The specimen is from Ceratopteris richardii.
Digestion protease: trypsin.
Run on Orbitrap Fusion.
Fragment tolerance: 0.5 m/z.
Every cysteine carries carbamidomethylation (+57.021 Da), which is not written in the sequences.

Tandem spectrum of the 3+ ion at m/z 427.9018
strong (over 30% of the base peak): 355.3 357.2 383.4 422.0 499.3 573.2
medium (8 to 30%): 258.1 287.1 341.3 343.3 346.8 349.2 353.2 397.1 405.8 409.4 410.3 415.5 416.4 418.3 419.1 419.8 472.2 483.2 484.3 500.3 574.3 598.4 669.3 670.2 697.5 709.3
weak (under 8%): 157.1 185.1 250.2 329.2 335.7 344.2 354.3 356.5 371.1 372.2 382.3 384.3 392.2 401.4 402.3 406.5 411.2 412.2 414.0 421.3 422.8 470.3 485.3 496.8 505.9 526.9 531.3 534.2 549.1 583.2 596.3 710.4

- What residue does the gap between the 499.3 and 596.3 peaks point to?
  gap=97.0; residue=proline (P); residue mass=97.1

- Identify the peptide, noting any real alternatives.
  1) LRNDPLTEAPR: 99%

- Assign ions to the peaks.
  343.3 y3 | 472.2 y4 | 573.2 y5 | 287.1 y5^2+ | 392.2 y7^2+ | 499.3 b4 | 596.3 b5 | 709.3 b6 | 355.3 b6^2+ | 405.8 b7^2+ | 470.3 b8^2+ | 505.9 b9^2+ | 157.1 y1-H2O | 383.4 y7-H2O^2+ | 422.0 precursor-H2O^3+ | 500.3 b4 iso1 | 574.3 y5 iso1 | 710.4 b6 iso1